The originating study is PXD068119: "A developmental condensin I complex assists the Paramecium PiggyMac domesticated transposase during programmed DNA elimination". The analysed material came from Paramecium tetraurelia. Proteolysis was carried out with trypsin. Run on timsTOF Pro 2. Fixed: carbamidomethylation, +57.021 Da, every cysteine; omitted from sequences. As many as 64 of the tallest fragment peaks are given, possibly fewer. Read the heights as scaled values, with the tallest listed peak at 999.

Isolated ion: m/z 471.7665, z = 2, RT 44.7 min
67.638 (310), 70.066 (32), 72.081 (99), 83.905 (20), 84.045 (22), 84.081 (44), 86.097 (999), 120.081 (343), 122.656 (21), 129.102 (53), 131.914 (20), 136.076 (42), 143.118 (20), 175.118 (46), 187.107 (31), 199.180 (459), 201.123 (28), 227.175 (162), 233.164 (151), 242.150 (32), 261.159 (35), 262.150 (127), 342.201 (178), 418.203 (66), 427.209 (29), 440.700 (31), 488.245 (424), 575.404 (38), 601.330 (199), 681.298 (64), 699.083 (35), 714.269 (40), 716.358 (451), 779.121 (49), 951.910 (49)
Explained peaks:
m/z 70.07: imm(P)
m/z 84.05: imm(E-H2O)
m/z 86.10: imm(L/I)
m/z 175.12: y1
m/z 199.18: a2
m/z 227.18: b2
m/z 262.15: y2
m/z 342.20: b3
m/z 488.25: y4
m/z 601.33: y5
m/z 716.36: y6
Assignment: LLDLPESR - high
Modifications: none
Chemical formula: C41H71N11O14
Theoretical neutral mass: 941.5182 Da
Share of listed intensity explained: 65%
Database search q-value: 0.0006
Taxon: Paramecium tetraurelia
Neutral mass: 941.518 Da
Stretches of unproven order: P5-E6